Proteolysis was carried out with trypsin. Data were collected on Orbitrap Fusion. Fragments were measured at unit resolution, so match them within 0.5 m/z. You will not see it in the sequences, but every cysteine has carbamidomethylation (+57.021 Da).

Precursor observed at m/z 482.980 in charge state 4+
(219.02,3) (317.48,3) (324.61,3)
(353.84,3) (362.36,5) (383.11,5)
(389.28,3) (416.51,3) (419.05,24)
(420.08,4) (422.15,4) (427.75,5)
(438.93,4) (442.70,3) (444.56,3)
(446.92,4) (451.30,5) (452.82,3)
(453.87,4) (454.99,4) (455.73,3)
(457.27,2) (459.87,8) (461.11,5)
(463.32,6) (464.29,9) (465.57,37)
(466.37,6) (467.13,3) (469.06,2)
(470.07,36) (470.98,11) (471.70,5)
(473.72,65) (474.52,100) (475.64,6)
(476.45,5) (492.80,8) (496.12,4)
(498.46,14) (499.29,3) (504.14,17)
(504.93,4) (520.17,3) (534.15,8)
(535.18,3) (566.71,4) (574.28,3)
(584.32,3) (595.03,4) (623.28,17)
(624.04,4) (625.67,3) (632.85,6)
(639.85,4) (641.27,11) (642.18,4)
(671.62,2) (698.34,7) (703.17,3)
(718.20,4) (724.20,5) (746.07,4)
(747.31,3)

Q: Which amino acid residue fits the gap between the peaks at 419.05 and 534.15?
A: The gap comes to 115.10. The residue that fits is aspartate (D), residue mass 115.03.

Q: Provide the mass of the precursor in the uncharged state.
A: It is 1927.891 Da, since (m/z − 1.00728) × 4 gives that value.

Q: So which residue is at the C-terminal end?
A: Lysine, K.

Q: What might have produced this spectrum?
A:
#1 KYDLNFKEENNDGSQK, probability 99%

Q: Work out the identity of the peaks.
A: 419.05 -> y4; 504.14 -> b12+++; 641.27 -> b10++; 534.15 -> y5; 420.08 -> y4 isotope; 520.17 -> b4; 535.18 -> y5 isotope

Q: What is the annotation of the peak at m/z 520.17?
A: m/z 520.17 corresponds to b4, i.e. the first 4 residues (KYDL), charge 1+.